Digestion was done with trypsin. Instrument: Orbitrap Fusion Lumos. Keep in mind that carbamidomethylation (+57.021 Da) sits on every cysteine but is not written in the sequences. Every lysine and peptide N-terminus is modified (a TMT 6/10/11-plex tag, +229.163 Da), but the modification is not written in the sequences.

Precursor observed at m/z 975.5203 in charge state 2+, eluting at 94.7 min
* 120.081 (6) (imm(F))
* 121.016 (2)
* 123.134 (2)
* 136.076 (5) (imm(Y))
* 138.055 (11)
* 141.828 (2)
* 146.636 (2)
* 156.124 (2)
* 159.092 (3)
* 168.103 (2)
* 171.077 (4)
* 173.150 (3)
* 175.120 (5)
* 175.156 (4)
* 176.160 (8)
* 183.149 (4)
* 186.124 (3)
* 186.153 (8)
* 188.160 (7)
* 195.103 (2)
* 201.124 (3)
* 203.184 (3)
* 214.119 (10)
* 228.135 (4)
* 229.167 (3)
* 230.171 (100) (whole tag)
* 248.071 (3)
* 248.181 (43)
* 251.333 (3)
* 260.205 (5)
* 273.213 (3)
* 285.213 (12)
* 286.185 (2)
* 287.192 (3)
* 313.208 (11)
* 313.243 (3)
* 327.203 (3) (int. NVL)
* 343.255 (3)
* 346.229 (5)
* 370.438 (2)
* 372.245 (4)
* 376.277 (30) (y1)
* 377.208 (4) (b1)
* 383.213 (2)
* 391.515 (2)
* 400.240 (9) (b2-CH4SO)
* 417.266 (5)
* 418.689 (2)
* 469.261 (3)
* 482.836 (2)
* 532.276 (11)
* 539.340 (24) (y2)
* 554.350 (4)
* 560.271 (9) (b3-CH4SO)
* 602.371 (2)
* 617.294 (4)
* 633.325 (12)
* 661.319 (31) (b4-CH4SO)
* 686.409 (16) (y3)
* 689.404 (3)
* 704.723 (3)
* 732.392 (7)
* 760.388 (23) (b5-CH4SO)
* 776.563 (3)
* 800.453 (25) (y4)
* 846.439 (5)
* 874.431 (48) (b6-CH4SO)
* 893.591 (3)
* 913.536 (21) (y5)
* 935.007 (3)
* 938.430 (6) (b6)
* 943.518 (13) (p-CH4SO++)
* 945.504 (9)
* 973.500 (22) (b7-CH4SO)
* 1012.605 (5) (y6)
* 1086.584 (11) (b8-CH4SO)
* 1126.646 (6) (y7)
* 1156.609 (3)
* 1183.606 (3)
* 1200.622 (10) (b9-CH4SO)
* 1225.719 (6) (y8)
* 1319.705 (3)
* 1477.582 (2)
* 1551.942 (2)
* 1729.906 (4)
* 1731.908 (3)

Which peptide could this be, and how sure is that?
M(+15.99)SCTVNVLNFYK
Confidence: 99%

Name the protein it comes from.
Dedicator of cytokinesis protein 1 (Dock1, Q8BUR4), residues 1197 to 1208 (shared; other genes: 1).

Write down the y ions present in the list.
y1, y2, y3, y4, y5, y6, y7 and y8.

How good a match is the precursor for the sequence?
Error +5.3 ppm vs. calculated m/z 975.5151.